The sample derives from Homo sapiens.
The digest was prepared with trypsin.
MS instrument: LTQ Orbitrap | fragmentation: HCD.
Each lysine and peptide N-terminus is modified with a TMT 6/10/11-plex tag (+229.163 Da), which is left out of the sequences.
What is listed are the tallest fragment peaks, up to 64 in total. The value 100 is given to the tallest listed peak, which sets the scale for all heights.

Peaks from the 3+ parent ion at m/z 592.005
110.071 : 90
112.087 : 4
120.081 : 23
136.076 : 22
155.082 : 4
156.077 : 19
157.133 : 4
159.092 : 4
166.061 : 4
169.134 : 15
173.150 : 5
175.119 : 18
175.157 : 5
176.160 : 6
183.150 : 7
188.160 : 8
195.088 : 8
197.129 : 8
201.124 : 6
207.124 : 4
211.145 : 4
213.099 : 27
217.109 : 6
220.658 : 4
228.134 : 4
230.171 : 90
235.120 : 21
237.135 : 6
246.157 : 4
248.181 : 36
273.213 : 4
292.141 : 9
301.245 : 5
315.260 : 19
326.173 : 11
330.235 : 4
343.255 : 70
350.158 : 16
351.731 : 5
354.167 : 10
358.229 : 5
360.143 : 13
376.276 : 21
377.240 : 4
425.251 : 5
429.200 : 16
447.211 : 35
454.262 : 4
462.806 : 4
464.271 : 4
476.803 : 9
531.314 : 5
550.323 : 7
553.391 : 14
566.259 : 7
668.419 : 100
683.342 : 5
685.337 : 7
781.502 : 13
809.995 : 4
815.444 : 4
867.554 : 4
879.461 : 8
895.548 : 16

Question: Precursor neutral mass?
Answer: The value is 1772.993 Da, the product of (m/z − 1.00728) and 3.

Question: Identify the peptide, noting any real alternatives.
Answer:
#1 LPLDINPVVHPHGH - 99%

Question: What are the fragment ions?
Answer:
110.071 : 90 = imm H
112.087 : 4 = none
120.081 : 23 = none
136.076 : 22 = none
155.082 : 4 = none
156.077 : 19 = y1
157.133 : 4 = none
159.092 : 4 = none
166.061 : 4 = none
169.134 : 15 = internal-PV-28
173.150 : 5 = none
175.119 : 18 = none
175.157 : 5 = none
176.160 : 6 = none
183.150 : 7 = internal-PL-28
188.160 : 8 = none
195.088 : 8 = y2-18
197.129 : 8 = internal-PV
201.124 : 6 = none
207.124 : 4 = internal-HP-28
211.145 : 4 = internal-PL
213.099 : 27 = y2
217.109 : 6 = none
220.658 : 4 = none
228.134 : 4 = internal-IN
230.171 : 90 = whole tag
235.120 : 21 = internal-HP
237.135 : 6 = internal-VH
246.157 : 4 = none
248.181 : 36 = none
273.213 : 4 = none
292.141 : 9 = internal-PHG
301.245 : 5 = none
315.260 : 19 = a1
326.173 : 11 = internal-PLD
330.235 : 4 = none
343.255 : 70 = b1
350.158 : 16 = y3
351.731 : 5 = none
354.167 : 10 = none
358.229 : 5 = none
360.143 : 13 = none
376.276 : 21 = none
377.240 : 4 = none
425.251 : 5 = none
429.200 : 16 = y4-18
447.211 : 35 = y4
454.262 : 4 = none
462.806 : 4 = none
464.271 : 4 = none
476.803 : 9 = none
531.314 : 5 = none
550.323 : 7 = none
553.391 : 14 = b3
566.259 : 7 = none
668.419 : 100 = b4
683.342 : 5 = y6
685.337 : 7 = none
781.502 : 13 = b5
809.995 : 4 = none
815.444 : 4 = none
867.554 : 4 = a6
879.461 : 8 = y8
895.548 : 16 = b6

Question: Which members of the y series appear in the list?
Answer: y1, y2, y3, y4, y6 and y8.

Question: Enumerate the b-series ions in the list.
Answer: b1, b3, b4, b5 and b6.

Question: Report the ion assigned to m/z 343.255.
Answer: m/z 343.255, ion b1, the first residue (L), charge 1+.

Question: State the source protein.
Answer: Tubulin--tyrosine ligase-like protein 12 (TTLL12, Q14166), residues 290 to 303.